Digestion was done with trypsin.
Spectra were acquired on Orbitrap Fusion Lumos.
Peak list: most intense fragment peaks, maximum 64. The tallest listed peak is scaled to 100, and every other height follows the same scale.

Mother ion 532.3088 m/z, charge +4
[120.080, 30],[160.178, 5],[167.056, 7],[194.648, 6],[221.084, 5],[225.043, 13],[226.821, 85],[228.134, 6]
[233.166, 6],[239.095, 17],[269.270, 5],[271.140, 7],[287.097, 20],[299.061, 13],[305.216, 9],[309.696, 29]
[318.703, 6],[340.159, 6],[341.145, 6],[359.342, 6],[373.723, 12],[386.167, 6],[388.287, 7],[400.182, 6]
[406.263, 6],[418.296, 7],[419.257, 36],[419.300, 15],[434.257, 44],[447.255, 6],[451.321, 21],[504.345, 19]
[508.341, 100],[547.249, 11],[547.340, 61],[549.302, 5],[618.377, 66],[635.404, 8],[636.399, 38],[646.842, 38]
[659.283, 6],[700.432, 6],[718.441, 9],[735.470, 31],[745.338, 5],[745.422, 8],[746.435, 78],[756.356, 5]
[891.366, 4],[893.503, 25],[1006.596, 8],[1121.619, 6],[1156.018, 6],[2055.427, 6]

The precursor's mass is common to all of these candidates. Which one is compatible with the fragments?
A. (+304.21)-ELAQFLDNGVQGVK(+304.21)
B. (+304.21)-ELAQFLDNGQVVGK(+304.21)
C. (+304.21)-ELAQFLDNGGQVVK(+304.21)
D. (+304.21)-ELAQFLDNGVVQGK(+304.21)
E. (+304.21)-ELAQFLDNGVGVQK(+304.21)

D

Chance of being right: 99%
Peak annotations: 508.341 -> y2 | 746.435 -> b4 | 618.377 -> b3 | 547.340 -> b2 | 434.257 -> b1 | 636.399 -> y3 | 735.470 -> y4 | 120.080 -> immonium F | 893.503 -> b5 | 451.321 -> y1 | 287.097 -> internal-DNG | 718.441 -> y4-NH3 | 305.216 -> tag ion | 1006.596 -> b6 | 271.140 -> internal-NGV | 318.703 -> y3^2 | 386.167 -> internal-DNGV | 1121.619 -> b7 | 406.263 -> a1 | 400.182 -> internal-LDNG | 228.134 -> internal-VQ